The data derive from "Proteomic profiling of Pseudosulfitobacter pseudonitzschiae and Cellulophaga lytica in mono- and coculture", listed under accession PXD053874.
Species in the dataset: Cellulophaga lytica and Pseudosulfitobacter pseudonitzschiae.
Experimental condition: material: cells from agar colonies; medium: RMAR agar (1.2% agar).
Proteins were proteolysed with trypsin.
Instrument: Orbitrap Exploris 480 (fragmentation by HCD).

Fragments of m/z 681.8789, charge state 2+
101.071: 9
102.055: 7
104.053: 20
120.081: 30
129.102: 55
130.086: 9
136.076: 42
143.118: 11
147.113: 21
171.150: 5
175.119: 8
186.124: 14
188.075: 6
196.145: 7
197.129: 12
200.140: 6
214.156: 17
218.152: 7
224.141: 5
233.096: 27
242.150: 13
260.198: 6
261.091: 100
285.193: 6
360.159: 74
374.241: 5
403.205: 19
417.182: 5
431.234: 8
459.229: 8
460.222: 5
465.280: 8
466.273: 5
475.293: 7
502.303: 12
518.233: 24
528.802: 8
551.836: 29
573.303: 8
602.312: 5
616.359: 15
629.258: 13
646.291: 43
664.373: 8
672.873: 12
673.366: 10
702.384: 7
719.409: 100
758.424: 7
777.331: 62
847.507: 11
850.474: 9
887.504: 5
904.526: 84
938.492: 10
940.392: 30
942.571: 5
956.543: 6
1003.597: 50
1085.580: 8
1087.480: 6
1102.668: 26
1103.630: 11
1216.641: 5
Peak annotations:
immonium E: 102.055
immonium M: 104.053
immonium F: 120.081
y(1)-H2O: 129.102
y(1)-NH3: 130.086
y(1): 147.113
int(GK): 186.124
a(2): 233.096
y(2): 260.198
b(2): 261.091
int(VGK): 285.193
b(3): 360.159
y(3): 374.241
a(4): 431.234
b(4): 459.229
int(PFTN): 460.222
y(4): 475.293
y(9)++: 502.303
y(10)++: 551.836
int(PFTNL): 573.303
y(11)++: 616.359
prec-H2O++: 672.873
prec-NH3++: 673.366
y(6)-NH3: 702.384
y(6): 719.409
y(7): 847.507
y(8)-NH3: 887.504
y(8): 904.526
y(9): 1003.597
y(10): 1102.668
b(11): 1216.641
Best candidate: MEVVGKPFTNLK
Estimated confidence: 0.99
Other possibilities: nothing close
Modified residues: none
Molecular formula: C62H103N15O17S
Precursor mass error: +4.1 ppm
Intensity explained: 64%
Cleavages seen: 10 of 11
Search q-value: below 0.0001
Protein: S-adenosyl-l-methionine hydroxide adenosyltransferase (Celly_3198, F0REK0)
Protein positions: 141-152
Organism: Cellulophaga lytica
Order not fixed by the main ion series: P7-F8